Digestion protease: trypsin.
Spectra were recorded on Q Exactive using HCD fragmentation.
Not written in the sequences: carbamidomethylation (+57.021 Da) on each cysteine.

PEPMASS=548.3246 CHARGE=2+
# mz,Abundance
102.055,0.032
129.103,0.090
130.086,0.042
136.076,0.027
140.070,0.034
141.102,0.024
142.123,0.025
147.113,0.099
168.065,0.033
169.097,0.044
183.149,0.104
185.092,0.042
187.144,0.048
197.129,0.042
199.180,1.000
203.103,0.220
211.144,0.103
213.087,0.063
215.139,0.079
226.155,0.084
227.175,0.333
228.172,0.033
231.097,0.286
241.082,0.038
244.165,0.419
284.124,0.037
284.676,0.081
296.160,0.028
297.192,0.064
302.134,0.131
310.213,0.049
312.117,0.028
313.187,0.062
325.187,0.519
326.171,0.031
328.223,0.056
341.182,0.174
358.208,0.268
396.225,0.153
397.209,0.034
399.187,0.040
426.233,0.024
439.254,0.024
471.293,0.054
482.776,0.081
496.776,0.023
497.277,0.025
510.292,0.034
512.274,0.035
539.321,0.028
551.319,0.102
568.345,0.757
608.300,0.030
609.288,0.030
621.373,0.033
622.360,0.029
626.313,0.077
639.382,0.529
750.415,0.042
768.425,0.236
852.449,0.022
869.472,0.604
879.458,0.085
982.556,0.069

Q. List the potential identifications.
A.
1. LLTEAPLNPK | 99%

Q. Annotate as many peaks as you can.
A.
m/z 147.113: y1
m/z 244.165: y2
m/z 358.208: y3
m/z 471.293: y4
m/z 568.345: y5
m/z 284.676: y5^2
m/z 639.382: y6
m/z 768.425: y7
m/z 869.472: y8
m/z 982.556: y9
m/z 227.175: b2
m/z 328.223: b3
m/z 129.103: y1-H2O
m/z 130.086: y1-NH3
m/z 226.155: y2-H2O
m/z 341.182: y3-NH3
m/z 551.319: y5-NH3
m/z 622.360: y6-NH3
m/z 750.415: y7-H2O
m/z 852.449: y8-NH3
m/z 426.233: y8-H2O^2
m/z 482.776: y9-H2O^2
m/z 310.213: b3-H2O
m/z 439.254: b4-H2O
m/z 510.292: b5-H2O
m/z 199.180: a2
m/z 539.321: precursor-H2O^2
m/z 141.102: internal AP-CO
m/z 169.097: internal AP
m/z 183.149: internal PL-CO
m/z 187.144: internal LT-CO
m/z 197.129: internal LT-H2O
m/z 203.103: internal TE-CO
m/z 211.144: internal PL
m/z 213.087: internal TE-H2O
m/z 215.139: internal LT
m/z 231.097: internal TE
m/z 284.124: internal TEA-H2O
m/z 302.134: internal TEA
m/z 325.187: internal PLN
m/z 396.225: internal APLN
m/z 399.187: internal TEAP
m/z 102.055: imm E